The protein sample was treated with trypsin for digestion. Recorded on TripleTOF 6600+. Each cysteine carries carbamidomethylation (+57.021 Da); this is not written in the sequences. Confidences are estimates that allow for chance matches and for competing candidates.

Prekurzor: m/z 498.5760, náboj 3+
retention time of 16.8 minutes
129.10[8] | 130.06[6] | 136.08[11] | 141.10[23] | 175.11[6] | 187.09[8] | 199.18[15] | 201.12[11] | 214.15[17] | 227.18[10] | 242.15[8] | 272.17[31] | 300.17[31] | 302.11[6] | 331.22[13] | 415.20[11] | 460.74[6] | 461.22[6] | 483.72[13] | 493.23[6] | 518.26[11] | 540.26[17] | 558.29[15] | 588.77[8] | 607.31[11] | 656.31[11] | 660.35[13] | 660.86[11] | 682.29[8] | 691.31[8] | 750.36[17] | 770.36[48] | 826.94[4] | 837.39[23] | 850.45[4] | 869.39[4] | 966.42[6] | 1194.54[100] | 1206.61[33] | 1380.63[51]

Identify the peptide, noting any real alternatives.
LWDLESGECTKR (confidence 90%)

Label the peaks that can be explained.
| m/z | ion |
|---|---|
| 750.36 | y6+ |
| 837.39 | y7+ |
| 966.42 | y8+ |
| 483.72 | y8++ |
| 540.26 | y9++ |
| 1194.54 | y10+ |
| 1380.63 | y11+ |
| 300.17 | b2+ |
| 415.20 | b3+ |
| 588.77 | y10-H2O++ |
| 682.29 | y11-NH3++ |
| 272.17 | a2+ |
| 302.11 | int(WD) |

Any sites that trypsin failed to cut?
The missed-cleavage count is 1, with no cut after K11.